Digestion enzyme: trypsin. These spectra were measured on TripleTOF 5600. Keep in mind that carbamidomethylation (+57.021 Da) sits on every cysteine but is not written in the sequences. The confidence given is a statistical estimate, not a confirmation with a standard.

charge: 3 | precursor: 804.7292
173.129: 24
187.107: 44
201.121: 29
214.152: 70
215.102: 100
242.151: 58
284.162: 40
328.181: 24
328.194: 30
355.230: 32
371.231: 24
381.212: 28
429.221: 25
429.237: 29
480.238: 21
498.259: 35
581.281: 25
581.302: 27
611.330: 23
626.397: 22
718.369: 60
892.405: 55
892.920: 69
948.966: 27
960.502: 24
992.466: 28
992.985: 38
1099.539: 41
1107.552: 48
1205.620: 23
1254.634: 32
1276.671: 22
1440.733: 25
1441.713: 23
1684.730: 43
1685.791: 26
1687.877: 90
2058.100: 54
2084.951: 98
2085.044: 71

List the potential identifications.
DVITSIVDEGEFFEIHAEYAK
Reliability: 0.99

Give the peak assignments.
m/z 187.107: a2
m/z 201.121: y2-NH3
m/z 215.102: b2
m/z 328.181: b3
m/z 381.212: y3
m/z 429.237: b4
m/z 498.259: b5-H2O
m/z 581.302: y5
m/z 611.330: b6-H2O
m/z 892.405: y15++
m/z 948.966: y16++
m/z 992.466: y17++
m/z 1099.539: y19++
m/z 1107.552: y9
m/z 1254.634: y10
m/z 1684.730: y14
m/z 2084.951: y18

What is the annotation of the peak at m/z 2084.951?
The peak at m/z 2084.951 is the ion y18, which here means the last 18 residues (TSIVDEGEFFEIHAEYAK), charge 1+.

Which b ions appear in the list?
b2, b3 and b4.